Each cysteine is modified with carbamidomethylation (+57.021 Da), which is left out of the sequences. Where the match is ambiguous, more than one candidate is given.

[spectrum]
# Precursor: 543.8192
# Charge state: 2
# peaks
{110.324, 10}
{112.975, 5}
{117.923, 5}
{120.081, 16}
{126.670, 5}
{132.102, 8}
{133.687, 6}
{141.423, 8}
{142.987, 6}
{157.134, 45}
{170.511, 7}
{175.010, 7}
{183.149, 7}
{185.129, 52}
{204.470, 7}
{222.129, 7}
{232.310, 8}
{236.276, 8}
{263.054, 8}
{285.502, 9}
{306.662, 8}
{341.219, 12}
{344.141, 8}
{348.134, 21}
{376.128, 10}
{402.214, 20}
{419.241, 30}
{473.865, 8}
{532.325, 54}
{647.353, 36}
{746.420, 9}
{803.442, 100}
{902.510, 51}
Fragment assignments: 419.241 y3, 532.325 y4, 647.353 y5, 746.420 y6, 803.442 y7, 902.510 y8, 185.129 b2, 341.219 b4, 402.214 y3-NH3, 157.134 a2, 120.081 immonium F
Proposed sequence: ALVGVDIPRF
Assignment confidence: almost certain, 99%
Mass error: +0.5 ppm | Explained intensity: 71% | Source protein: NADH-ubiquinone oxidoreductase 75 kDa subunit, mitochondrial (nuo-5, Q9N4Y8) | Residues: 54-63 | Organism: Caenorhabditis elegans | Order not shown by the fragments: A1-L2, P8-F10

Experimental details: Source organism: Caenorhabditis elegans. Conditions of this sample: strain: syp-4::ha(ie29); gfp::cosa-1(meIs8); genotype: HA-tagged SYP-4, GFP-tagged COSA-1; material: meiotic nuclei from germline; time: young adult (48 hours after L1); medium: peptone-enriched nematode growth medium with E. coli OP50; treatment: bait: anti-HA antibody (SYP-4::HA); extract: anti-HA immunoprecipitation, in-gel digestion. Digestion protease: chymotrypsin.